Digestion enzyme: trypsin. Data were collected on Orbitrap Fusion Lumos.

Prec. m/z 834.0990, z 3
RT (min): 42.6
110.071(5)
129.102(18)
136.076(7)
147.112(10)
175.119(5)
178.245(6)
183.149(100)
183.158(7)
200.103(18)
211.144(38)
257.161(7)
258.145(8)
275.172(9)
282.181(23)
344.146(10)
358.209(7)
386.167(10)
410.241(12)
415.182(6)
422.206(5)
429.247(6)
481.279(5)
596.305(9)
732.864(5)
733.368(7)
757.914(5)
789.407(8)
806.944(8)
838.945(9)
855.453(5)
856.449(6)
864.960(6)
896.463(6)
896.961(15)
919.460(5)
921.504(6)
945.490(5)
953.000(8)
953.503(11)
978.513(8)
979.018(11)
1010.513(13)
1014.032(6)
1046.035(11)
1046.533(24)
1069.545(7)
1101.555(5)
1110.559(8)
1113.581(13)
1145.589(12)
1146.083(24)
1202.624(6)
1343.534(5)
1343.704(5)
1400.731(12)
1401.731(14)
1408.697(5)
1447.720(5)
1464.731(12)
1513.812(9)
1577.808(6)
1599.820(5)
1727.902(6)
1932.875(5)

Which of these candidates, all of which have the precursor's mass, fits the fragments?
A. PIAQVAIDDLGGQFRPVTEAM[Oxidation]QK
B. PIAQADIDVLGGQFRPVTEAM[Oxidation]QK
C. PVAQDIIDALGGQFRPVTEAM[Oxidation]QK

B (PIAQADIDVLGGQFRPVTEAM[Oxidation]QK).

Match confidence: confident, 98%
Marked peaks:
  183.149 a2
  211.144 b2
  1146.083 y21++ 13C
  1046.533 y19++ 13C
  282.181 b3
  200.103 int(AQ)
  129.102 y1-H2O
  1401.731 y13-CH4SO 13C
  1113.581 b21++
  1010.513 y18++
  410.241 b4
  1400.731 y13-CH4SO
  1145.589 y21++
  1464.731 y13
  953.503 y17++ 13C
  1046.035 y19++
  979.018 y18-CH4SO++ 13C
  344.146 int(DID)
  147.112 y1
  386.167 int(AQAD)
  838.945 y15++
  275.172 y2
  1513.812 y14-CH4SO
  596.305 b6
  978.513 y18-CH4SO++
  258.145 y2-NH3
  806.944 y15-CH4SO++
  953.000 y17++
  789.407 y14++
  358.209 y3-CH4SO
  733.368 y13++ 13C
  257.161 y2-H2O
  1014.032 y19-CH4SO++
  1577.808 y14
  429.247 y4-CH4SO
  1727.902 y16-CH4SO
  415.182 int(ADID)
  896.463 y16++
  1343.704 y12-CH4SO
  1101.555 y20-NH3++
  1408.697 b14-NH3
  481.279 b5
  919.460 y8
  855.453 y8-CH4SO
  732.864 y13++
  422.206 y3
  1447.720 y13-NH3